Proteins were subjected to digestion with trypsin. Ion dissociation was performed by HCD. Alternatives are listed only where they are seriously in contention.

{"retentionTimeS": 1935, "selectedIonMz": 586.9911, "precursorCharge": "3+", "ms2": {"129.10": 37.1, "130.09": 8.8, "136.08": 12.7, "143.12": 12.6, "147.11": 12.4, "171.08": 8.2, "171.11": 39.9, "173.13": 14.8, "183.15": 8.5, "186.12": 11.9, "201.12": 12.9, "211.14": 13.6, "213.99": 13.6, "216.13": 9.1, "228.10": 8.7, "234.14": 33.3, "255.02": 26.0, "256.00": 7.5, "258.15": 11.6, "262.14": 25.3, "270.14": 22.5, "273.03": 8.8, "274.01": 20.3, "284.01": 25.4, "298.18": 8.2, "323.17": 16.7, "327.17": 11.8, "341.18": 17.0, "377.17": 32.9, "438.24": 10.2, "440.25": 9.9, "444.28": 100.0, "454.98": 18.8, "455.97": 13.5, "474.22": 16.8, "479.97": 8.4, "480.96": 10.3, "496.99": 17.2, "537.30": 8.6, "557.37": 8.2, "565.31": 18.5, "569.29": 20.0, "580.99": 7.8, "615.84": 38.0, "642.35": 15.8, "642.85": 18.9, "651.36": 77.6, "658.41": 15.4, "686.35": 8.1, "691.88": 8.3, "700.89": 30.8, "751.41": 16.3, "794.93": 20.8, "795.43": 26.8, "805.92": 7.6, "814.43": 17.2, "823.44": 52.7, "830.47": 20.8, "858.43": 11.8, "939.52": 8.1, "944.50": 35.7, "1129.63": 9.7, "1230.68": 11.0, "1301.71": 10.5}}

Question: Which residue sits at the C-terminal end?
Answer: Lysine (K)

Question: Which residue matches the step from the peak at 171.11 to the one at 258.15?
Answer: Observed difference: 87.04. Matching residue: serine (S). Residue mass: 87.03.

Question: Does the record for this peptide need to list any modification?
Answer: No, none to report.

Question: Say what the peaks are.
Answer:
y1 +K	147.11
y2 +S	234.14
y4 +PL	444.28
y5 +L	557.37
y6 +T	658.41
y8 +GD	830.47
y9 +N	944.50
y11 +GK	1129.63
y11²⁺	565.31
y12 +T	1230.68
y12²⁺	615.84
y13 +A	1301.71
y13²⁺	651.36
y14²⁺ +V	700.89
y15²⁺ +T	751.41
y16²⁺ +S	794.93
y17²⁺ +G	823.44
b2 +LG	171.11
b3 +S	258.15
y1-H2O	129.10
y1-NH3	130.09
y2-H2O	216.13
y13-H2O²⁺	642.35
y13-NH3²⁺	642.85
y14-H2O²⁺	691.88
y17-H2O²⁺	814.43
b4-H2O	341.18
b5-H2O	440.25
a2	143.12
parent-H2O³⁺	580.99
int(TV-CO)	173.13
int(LP-CO)	183.15
int(GK)	186.12
int(TV)	201.12
int(LP)	211.14
int(PLS)	298.18
y16²⁺ isotope	795.43

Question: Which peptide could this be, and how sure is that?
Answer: LGSTVATGKNGDTLPLSK (0.99)

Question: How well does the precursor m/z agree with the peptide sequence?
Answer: The error is -0.5 ppm, given a calculated m/z of 586.9914.

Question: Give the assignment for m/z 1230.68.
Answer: It is y12 at m/z 1230.68: the last 12 residues (TGKNGDTLPLSK), charge 1+.

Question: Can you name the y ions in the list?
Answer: y1, y2, y4, y5, y6, y8, y9, y11, y12, y13, y14, y15, y16 and y17.